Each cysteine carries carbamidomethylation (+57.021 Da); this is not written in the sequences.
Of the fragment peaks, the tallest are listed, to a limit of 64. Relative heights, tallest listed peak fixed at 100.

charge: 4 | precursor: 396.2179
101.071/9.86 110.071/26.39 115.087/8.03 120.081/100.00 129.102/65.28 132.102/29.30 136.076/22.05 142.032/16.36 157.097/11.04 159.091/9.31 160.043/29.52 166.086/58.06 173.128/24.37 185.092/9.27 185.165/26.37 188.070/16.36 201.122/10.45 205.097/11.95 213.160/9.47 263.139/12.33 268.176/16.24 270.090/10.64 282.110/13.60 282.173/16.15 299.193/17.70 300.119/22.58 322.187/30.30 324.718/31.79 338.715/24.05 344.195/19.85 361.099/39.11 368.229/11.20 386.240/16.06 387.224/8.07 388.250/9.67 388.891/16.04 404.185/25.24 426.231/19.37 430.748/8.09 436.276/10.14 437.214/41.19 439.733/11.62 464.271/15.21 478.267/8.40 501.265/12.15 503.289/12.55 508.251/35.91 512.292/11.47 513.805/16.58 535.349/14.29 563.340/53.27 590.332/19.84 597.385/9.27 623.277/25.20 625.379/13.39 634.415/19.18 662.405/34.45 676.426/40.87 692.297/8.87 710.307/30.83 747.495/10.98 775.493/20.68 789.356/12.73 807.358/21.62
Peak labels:
y1 +F	166.086
y2 +R	322.187
y3 +D	437.214
y4 +A	508.251
y5 +D	623.277
y6 +S	710.307
y7 +P	807.358
y7²⁺	404.185
b2 +IV	213.160
b6	676.426
b6²⁺	338.715
b7 +V	775.493
b7²⁺	388.250
y6-H2O	692.297
y7-H2O	789.356
a2	185.165
a7	747.495
int(PSD-H2O)	282.110
int(PSD)	300.119
int(IRGH)	464.271
H immonium	110.071
F immonium	120.081
Top hit: IVIRGHVPSDADRF
Est. probability: 99%
Elemental formula: C70H112N22O20 | Mass error: +0.1 ppm | Share of listed intensity explained: 44% | Cleavages seen: 9 of 13 | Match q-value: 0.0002 | Organism: Homo sapiens | Observed mass: 1580.842 Da

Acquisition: organism=Homo sapiens. Experimental condition: material: prefrontal cortex, sarkosyl-insoluble filament extract; clinical group: FTLD-TDP type C; extract: sarkosyl-insoluble, chymotrypsin digest; fraction: 4. The proteins underwent chymotrypsin digestion. The instrument in this experiment was Q Exactive Plus; ions were fragmented by HCD.